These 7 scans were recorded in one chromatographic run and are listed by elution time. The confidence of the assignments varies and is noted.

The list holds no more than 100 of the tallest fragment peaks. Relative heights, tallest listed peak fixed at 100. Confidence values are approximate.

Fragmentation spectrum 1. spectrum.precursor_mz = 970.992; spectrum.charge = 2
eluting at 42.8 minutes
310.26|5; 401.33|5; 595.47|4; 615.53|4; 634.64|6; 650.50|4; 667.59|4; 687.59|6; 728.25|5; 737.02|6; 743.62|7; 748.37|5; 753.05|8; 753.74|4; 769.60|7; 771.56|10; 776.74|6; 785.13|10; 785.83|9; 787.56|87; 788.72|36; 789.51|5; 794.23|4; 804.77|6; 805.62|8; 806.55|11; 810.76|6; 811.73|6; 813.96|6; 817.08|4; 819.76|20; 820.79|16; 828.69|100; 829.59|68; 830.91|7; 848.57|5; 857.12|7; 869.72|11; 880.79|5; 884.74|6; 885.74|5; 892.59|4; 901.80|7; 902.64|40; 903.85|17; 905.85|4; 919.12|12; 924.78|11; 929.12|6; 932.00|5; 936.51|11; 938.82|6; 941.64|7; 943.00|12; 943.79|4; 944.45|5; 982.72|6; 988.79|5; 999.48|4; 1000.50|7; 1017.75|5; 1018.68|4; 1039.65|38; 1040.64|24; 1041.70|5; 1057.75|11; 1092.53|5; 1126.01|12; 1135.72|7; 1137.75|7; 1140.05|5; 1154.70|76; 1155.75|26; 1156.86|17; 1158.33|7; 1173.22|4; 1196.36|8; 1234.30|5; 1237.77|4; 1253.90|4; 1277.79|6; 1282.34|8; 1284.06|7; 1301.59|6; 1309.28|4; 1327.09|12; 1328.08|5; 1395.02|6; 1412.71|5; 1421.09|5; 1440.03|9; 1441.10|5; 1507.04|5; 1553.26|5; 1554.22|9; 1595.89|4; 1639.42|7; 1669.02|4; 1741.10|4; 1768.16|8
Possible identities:
1. [Carbamidomethyl]-VESPQGLRDDTALNNVR (low)
2. VE[Carbamidomethyl]SPQGLRDDTALNNVR (very low)
From protein: Vitelline membrane outer layer protein 1 (VMO1, P41366) | Protein's organism: Gallus gallus
Peaks accounted for, assuming the first:
  615.53 y5
  769.60 y7-H2O
  785.13 y14^2
  787.56 y7
  788.72 y7 13C
  819.76 y15-H2O^2
  828.69 y15^2
  902.64 y8
  924.78 b8
  1017.75 y9
  1039.65 b9
  1040.64 b9 13C
  1137.75 b10-NH3
  1154.70 b10
  1237.77 b11-H2O
  1440.03 b13
  1441.10 b13 13C

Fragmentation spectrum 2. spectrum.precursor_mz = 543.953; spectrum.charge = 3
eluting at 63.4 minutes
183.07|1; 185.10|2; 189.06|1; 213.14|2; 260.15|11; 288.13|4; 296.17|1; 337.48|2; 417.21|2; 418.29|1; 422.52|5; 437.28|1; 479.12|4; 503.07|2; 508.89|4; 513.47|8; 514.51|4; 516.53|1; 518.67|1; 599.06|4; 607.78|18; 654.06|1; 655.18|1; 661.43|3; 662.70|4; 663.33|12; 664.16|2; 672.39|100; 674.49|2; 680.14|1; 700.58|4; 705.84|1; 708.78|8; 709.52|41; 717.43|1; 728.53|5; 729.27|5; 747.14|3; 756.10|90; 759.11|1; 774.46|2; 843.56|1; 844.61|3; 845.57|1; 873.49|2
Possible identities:
1. C[Propionamide]LEEQLGLC[Carbamidomethyl]PLKR (medium)
Peaks accounted for:
  260.15 a2
  288.13 b2
  337.48 y5^2
  417.21 b3
  422.52 y7^2
  479.12 y8^2
  513.47 y4
  514.51 y4 13C
  607.78 y10^2 or b10^2
  663.33 y11-H2O^2 or y11-NH3^2
  674.49 b5
  844.61 b7
  845.57 b7 13C

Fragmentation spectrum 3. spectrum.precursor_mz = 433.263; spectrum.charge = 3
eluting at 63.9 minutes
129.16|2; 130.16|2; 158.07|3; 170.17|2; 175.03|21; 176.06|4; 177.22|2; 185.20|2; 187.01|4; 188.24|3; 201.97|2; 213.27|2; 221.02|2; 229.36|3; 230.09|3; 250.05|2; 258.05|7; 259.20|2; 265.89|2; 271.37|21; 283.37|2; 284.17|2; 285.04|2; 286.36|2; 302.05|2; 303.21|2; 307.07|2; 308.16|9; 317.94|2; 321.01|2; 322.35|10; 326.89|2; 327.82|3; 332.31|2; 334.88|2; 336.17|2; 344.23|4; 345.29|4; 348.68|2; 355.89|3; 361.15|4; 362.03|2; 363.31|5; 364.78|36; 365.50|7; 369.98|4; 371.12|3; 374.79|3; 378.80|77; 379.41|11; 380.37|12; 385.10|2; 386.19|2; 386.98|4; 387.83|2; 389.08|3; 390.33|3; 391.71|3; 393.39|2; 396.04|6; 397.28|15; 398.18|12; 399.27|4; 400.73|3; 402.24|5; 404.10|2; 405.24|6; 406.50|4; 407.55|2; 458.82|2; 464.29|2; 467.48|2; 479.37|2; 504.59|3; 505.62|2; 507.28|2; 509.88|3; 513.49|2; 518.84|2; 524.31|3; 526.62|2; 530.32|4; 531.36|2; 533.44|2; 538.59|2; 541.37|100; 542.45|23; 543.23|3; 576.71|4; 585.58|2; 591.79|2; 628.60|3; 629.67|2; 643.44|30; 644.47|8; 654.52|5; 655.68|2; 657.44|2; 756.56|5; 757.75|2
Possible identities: not identified

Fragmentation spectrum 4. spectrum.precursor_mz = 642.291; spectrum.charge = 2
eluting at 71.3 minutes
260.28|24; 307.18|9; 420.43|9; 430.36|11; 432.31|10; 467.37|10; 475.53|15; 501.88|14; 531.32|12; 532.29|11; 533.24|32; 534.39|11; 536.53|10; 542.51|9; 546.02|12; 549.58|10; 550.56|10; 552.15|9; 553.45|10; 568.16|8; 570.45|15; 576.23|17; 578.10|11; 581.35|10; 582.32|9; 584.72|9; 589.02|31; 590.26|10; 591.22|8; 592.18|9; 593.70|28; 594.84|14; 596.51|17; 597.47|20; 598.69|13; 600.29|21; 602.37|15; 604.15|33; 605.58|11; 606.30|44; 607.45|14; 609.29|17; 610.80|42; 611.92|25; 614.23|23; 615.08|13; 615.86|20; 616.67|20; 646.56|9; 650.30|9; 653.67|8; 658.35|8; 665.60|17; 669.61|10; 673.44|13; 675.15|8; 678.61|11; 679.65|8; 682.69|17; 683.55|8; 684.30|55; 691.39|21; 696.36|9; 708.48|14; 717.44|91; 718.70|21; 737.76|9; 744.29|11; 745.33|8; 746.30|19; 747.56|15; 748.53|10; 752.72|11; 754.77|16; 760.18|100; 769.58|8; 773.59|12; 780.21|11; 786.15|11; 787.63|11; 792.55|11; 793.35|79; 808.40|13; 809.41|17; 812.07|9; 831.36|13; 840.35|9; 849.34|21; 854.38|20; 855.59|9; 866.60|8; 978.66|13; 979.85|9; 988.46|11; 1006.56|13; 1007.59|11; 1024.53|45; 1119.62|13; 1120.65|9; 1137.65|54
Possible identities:
1. NTDGSTDYGILQ (medium)
Peaks accounted for:
  260.28 y2
  430.36 y4
  691.39 b7
  708.48 y6
  854.38 b8
  1006.56 b10-H2O
  1007.59 b10-H2O 13C
  1024.53 b10
  1119.62 b11-H2O
  1120.65 b11-H2O 13C
  1137.65 b11

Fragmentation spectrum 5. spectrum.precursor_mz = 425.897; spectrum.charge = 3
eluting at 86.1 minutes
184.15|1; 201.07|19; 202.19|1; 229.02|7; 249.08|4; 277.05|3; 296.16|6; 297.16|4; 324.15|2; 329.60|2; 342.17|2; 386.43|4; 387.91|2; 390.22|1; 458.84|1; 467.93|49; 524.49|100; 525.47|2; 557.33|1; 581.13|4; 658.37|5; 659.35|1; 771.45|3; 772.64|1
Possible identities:
1. N[Deamidated]LIYITC[Carbamidomethyl]HLK (high)
Peaks accounted for:
  201.07 a2
  229.02 b2
  386.43 y6^2
  387.91 y9^3
  467.93 y7^2
  524.49 y8^2
  557.33 y4
  581.13 y9^2
  658.37 y5
  659.35 y5 13C
  771.45 y6
  772.64 y6 13C

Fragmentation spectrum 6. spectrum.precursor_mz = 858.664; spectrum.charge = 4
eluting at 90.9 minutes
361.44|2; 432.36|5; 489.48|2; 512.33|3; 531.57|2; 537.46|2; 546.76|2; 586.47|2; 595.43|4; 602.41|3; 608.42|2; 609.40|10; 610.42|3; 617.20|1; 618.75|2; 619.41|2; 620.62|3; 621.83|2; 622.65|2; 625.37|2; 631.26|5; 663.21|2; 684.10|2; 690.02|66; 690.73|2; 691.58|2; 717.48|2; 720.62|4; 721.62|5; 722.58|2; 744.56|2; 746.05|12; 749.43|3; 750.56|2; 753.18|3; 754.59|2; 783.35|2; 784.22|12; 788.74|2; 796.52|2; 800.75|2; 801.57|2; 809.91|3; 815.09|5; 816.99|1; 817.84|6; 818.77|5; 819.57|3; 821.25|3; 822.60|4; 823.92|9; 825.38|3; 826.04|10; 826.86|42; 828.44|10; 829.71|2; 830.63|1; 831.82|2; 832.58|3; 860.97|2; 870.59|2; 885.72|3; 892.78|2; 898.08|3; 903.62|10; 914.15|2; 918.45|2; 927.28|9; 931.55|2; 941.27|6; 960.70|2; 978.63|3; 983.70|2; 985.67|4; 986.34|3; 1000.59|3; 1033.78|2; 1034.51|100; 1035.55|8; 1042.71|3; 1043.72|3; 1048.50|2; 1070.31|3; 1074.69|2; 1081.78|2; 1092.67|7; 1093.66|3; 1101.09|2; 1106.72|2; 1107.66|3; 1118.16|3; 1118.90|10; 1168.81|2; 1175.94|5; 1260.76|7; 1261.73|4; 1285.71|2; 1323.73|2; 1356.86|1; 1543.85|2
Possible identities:
1. EVDYLETQNPAPPC[Carbamidomethyl]VEVDEVLME[Carbamidomethyl]KQAATAK (very low)
2. EVDYLETQNPAPPC[Carbamidomethyl]VEVDEVLMEK[Carbamidomethyl]QAATAK (very low)
Peaks accounted for, assuming the first:
  602.41 b5-H2O
  717.48 y7
  746.05 y13^2
  749.43 b6
  750.56 b6 13C
  832.58 b7-H2O
  903.62 y8
  978.63 b8
  1034.51 y9
  1035.55 y9 13C
  1074.69 b9-H2O
  1092.67 b9
  1260.76 b11
  1261.73 b11 13C

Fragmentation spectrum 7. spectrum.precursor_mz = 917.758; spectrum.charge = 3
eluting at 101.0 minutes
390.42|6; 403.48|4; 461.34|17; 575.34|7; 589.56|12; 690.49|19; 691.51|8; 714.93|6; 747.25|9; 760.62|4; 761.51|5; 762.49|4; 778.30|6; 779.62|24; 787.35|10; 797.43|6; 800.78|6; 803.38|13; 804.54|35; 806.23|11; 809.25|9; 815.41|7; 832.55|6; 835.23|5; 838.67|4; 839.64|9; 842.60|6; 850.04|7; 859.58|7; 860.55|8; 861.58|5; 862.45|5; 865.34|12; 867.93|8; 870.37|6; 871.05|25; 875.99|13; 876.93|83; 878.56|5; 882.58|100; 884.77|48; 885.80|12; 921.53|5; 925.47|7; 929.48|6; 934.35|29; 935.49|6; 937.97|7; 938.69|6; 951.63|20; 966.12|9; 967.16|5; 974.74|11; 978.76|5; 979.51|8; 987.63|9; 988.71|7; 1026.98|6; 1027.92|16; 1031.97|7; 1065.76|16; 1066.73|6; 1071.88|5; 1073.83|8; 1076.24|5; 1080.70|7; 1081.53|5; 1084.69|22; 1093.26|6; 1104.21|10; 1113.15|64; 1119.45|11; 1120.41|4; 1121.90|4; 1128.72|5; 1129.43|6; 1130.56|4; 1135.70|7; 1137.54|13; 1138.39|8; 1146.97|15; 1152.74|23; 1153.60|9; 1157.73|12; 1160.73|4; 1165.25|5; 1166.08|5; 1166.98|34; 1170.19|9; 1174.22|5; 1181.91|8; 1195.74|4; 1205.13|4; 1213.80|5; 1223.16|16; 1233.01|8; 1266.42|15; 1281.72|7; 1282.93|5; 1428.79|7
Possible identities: unidentified

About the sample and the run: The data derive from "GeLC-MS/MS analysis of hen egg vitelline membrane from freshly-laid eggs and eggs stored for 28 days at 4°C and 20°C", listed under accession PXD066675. The sample originates from Gallus gallus. Experimental condition: strain: Lohmann Tradition laying hens; material: egg vitelline membrane; time: 28 days storage; treatment: storage at 4 °C. Digest: trypsin. Acquisition instrument: LTQ Orbitrap Velos. Fragment tolerance: 0.5 m/z.